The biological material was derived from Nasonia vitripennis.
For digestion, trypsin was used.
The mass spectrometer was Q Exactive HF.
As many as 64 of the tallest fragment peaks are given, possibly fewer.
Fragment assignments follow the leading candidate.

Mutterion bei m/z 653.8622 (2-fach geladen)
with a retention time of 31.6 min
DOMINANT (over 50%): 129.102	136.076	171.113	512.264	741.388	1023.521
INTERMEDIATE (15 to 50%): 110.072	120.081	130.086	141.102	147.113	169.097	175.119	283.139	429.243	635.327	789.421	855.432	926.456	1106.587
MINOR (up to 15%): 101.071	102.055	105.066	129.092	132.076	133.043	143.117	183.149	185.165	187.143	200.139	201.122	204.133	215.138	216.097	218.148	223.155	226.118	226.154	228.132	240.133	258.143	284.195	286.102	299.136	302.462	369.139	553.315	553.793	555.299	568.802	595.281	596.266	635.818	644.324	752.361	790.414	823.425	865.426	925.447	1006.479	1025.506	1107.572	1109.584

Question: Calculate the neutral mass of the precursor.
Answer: With 1.00728 as the proton mass, (m/z − 1.00728) × 2 = 1305.710 Da.

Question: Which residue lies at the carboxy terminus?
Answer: Lysine, written K.

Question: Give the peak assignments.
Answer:
- Q immonium, 101.07
- y1-H2O+, 129.10
- y1-NH3+, 130.09
- a2+, 143.12
- y1+, 147.11
- b2+, 171.11
- y2+, 204.13
- int. PAN, 283.14
- b3+, 284.20
- y4+, 429.24
- y10++, 512.26
- y11++, 568.80
- int. PANPNT, 595.28
- y6+, 644.32
- y7+, 741.39
- y8+, 855.43
- y9+, 926.46
- y10-NH3+, 1006.48
- y10+, 1023.52

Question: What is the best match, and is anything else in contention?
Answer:
1) VAIPANPNTPQGK (secure, 99%)